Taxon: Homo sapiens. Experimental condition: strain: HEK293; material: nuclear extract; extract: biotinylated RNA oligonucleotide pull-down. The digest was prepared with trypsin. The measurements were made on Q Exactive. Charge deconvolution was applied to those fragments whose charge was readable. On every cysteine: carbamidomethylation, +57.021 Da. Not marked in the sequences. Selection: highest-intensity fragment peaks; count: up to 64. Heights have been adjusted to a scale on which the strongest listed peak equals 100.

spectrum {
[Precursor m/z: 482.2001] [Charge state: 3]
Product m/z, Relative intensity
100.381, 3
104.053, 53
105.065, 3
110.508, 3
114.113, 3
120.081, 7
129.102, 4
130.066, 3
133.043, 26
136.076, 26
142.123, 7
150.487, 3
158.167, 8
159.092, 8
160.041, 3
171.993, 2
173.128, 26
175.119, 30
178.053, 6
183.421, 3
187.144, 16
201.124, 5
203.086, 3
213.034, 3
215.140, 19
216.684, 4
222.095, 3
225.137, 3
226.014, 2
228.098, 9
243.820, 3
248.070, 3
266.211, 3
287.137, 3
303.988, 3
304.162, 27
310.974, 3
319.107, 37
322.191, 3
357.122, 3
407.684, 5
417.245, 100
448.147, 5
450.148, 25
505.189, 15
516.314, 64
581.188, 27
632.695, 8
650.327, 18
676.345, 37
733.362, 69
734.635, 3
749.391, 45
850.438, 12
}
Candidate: SCAMMMGCVIER
Confidence: confident
Other possibilities: none
Modifications: only the fixed ones; Formula: C55H97N17O18S5; Calculated monoisotopic mass: 1443.5801 Da; Error: -1.1 ppm; Explained intensity: 62%; Backbone bonds with an ion: 10 of 11; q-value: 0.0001; Protein's organism: Homo sapiens
Ion assignments:
y1: 175.119
y2: 304.162
y3: 417.245
y4: 516.314
y5: 676.345
y6: 733.362
b2: 248.070
b3: 319.107
b4: 450.148
b5: 581.188
y2-NH3: 287.137
int AM: 203.086
immonium M: 104.053
immonium C(cam): 133.043